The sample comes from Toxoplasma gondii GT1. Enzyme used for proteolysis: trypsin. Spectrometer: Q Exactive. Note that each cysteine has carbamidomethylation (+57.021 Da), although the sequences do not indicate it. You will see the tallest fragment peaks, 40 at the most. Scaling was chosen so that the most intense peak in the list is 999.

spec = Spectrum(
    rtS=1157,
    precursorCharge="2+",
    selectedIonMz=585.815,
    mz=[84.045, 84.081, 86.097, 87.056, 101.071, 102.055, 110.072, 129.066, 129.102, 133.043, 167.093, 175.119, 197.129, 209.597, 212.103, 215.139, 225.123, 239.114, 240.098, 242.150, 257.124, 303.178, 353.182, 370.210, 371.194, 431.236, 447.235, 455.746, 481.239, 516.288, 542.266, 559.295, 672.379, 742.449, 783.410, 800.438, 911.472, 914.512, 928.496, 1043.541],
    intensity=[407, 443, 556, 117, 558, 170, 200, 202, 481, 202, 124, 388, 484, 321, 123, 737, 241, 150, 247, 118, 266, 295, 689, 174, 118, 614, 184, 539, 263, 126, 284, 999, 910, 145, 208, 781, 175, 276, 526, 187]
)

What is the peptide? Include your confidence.
EIQQLQQQR, 99%

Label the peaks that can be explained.
84.045 (E-H2O immonium) | 86.097 (L/I immonium) | 101.071 (Q immonium) | 102.055 (a1) | 175.119 (y1) | 215.139 (a2) | 225.123 (b2-H2O) | 242.150 (internal IQ) | 257.124 (internal QQ) | 303.178 (y2) | 353.182 (b3-H2O) | 370.210 (internal IQQ) | 371.194 (b3) | 431.236 (y3) | 481.239 (b4-H2O) | 542.266 (y4-NH3) | 559.295 (y4) | 672.379 (y5) | 783.410 (y6-NH3) | 800.438 (y6) | 911.472 (y7-NH3) | 928.496 (y7)

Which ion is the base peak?
The signal at m/z 559.295 corresponds to y4, namely the last 4 residues (QQQR), charge 1+.

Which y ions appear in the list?
y1, y2, y3, y4, y5, y6 and y7.

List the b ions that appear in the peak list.
b3.

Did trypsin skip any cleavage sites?
It has none.